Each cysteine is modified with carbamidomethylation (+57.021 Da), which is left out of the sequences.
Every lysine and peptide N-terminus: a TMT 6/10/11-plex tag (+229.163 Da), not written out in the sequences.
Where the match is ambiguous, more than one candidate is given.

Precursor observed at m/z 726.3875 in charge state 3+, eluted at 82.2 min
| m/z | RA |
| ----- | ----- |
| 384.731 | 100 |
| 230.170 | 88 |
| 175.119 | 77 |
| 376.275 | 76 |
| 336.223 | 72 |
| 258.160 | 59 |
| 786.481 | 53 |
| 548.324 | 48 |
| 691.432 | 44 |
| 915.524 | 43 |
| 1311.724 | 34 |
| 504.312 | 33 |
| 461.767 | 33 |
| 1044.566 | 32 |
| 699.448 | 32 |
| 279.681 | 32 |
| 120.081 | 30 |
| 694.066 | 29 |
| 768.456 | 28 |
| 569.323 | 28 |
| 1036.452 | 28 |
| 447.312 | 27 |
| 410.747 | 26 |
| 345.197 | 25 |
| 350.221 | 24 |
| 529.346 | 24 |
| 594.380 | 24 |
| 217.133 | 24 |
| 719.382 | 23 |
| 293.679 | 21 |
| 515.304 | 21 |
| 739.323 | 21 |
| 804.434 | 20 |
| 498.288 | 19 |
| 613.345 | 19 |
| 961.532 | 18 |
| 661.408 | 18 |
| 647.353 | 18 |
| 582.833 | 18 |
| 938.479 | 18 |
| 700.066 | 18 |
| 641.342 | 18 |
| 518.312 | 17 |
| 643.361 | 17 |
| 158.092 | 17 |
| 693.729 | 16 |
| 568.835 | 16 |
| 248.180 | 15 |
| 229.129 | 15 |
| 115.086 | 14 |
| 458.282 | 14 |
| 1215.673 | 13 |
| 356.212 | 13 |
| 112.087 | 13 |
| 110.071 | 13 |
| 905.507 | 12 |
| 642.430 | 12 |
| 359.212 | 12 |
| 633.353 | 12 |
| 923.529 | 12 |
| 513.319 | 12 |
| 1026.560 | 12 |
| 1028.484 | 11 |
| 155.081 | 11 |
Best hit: ERALS[Phospho]PGLEESGLGLLAR
Confidence: secure
Close rivals: none
Formula: C88[13C]4H159N25[15N]O32P
Calculated monoisotopic mass: 2176.1456 Da
Precursor error: -2.3 ppm
Matched intensity: 51%
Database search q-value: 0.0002
Protein: Trinucleotide repeat-containing gene 18 protein (TNRC18, O15417)
Residues: 1853-1870
Taxon: Homo sapiens
Residues the ladder does not order: P6-L8, S11-G12, G14-A17
Marked peaks:
112.087,R-17 immonium
155.081,internal PG
158.092,y1-17
175.119,y1
229.129,y2-17
230.170,tag ion
258.160,b2^2+
293.679,b3^2+
350.221,b4^2+
359.212,b1
384.731,b5-98^2+
461.767,b7-98^2+
498.288,b2-17
518.312,b8-98^2+
529.346,y5
569.323,b3-17
582.833,b9-98^2+
642.430,y6
647.353,b10-98^2+
693.729,precursor-98^3+
694.066,precursor-98^3+ M+1
719.382,b12-98^2+
768.456,b5-98
786.481,y8
804.434,b14-98^2+
915.524,y9
1026.560,y10-18
1044.566,y10
1311.724,y13

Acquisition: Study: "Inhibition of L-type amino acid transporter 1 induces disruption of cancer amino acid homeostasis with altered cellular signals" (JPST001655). The biological source of the sample is Homo sapiens. Tryptic phosphopeptides enriched by Fe(III)-IMAC, TMT 10-plex labeled, mixed, high pH C18 fractionated; nano LC-MS/MS on Q Exactive, MS2-based TMT quantitation. Sample conditions: material: biliary tract cancer cells; strain: KKU-213; time: 30 min; extract: Fe(III)-IMAC phosphopeptide enrichment. The proteins had been digested by trypsin. Acquired on Q Exactive.